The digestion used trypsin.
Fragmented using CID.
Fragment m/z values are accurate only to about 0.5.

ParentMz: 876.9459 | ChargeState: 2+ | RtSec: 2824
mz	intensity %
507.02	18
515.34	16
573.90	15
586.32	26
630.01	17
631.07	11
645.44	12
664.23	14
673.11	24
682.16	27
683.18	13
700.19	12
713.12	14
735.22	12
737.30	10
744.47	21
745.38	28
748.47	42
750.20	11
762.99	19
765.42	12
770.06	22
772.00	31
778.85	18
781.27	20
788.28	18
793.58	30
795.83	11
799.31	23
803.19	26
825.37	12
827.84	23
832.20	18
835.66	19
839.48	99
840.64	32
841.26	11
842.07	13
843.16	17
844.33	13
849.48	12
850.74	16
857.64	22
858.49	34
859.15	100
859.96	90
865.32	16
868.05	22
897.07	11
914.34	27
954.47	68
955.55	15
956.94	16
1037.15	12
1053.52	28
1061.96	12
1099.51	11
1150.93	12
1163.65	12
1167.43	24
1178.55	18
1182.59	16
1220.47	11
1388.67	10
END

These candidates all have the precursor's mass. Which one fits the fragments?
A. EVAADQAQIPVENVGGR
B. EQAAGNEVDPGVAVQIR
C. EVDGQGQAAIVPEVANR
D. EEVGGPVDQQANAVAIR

B
Matched b and y ion counts: 3 for A, 12 for B, 4 for C and 1 for D.

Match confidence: very high
Fragment ions:
839.48: y8
954.47: y9
748.47: y15^2+
840.64: y8 isotope
1053.52: y10
682.16: b7-H2O
914.34: b9
586.32: y5
1167.43: b12
799.31: b8
868.05: p-H2O^2+
781.27: b8-H2O
1182.59: y11
515.34: y4
955.55: y9 isotope
700.19: b7
1220.47: b13-H2O